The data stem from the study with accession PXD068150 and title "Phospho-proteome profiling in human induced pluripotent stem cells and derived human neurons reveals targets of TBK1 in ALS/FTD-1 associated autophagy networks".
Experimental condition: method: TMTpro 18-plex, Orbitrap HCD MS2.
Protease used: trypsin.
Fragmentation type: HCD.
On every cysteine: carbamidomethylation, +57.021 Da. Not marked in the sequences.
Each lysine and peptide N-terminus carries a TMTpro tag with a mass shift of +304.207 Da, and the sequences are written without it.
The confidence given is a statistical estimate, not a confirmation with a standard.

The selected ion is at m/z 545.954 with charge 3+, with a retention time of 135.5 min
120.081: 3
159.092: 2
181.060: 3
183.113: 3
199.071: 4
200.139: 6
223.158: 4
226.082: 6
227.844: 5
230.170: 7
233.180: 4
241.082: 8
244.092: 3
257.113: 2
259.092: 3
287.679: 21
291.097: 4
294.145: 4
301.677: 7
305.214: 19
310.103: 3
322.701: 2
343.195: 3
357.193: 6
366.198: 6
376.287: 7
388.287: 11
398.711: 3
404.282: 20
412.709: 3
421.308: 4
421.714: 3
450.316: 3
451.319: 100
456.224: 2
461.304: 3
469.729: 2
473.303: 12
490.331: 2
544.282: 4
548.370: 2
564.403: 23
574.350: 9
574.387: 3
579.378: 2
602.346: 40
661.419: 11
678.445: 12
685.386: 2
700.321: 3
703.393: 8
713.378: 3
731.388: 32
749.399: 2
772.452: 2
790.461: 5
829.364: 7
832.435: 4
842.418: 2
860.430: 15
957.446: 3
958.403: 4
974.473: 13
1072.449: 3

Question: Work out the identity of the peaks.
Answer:
  451.319 y1
  564.403 y2
  678.445 y3
  404.282 b1
  700.321 b3
  829.364 b4
  958.403 b5
  1072.449 b6
  661.419 y3-NH3
  790.461 y4-NH3
  473.303 b2-H3PO4
  602.346 b3-H3PO4
  731.388 b4-H3PO4
  860.430 b5-H3PO4
  974.473 b6-H3PO4
  376.287 a1
  226.082 int EN-H2O
  241.082 int EE-H2O
  244.092 int EN
  259.092 int EE
  305.214 intact tag

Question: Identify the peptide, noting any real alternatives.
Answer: VS(ph)EEENLK [very high, 99%]

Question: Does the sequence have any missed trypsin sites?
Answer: No missed sites.

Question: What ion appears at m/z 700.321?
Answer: The peak at m/z 700.321 comes from b3, that is, the first 3 residues (VSE), charge 1+.

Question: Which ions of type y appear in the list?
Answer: y1, y2 and y3.